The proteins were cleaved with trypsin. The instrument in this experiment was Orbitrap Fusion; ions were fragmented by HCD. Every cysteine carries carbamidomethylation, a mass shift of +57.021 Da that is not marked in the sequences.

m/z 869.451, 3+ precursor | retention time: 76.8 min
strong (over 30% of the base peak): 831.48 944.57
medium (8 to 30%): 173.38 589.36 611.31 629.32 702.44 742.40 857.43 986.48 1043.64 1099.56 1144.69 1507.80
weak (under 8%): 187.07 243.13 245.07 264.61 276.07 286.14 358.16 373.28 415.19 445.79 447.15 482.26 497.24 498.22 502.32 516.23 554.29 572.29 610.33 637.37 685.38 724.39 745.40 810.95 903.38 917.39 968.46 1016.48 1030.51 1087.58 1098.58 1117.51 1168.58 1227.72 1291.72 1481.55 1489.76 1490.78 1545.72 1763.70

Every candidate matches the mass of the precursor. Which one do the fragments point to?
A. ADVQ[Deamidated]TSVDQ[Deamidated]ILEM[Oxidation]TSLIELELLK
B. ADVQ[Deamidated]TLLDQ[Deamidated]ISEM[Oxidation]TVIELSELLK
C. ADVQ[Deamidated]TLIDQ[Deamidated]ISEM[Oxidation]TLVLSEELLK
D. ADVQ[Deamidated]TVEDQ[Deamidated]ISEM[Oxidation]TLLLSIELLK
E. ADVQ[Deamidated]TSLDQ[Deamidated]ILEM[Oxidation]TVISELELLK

Best fit: B
Matched b and y fragment ions: 6 for A, 20 for B, 17 for C, 7 for D and 11 for E.

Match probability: 98%
Explained peaks:
944.57	y8
831.48	y7
1043.64	y9
1144.69	y10
1507.80	y13
589.36	y5
611.31	b6-H2O
702.44	y6
742.40	b7
629.32	b6
986.48	b9
1099.56	b10
857.43	b8
373.28	y3
502.32	y4
810.95	y14^2
415.19	b4
498.22	b5-H2O
516.23	b5
724.39	b7-H2O
1545.72	b14-H2O
1291.72	y11
968.46	b9-H2O
286.14	b3
745.40	y13-H2O^2
1227.72	y11-CH4SO
1168.58	b11-H2O
637.37	y11-H2O^2
1490.78	y13-NH3
1087.58	y19-H2O^2
243.13	internal Q[Deamidated]I
187.07	b2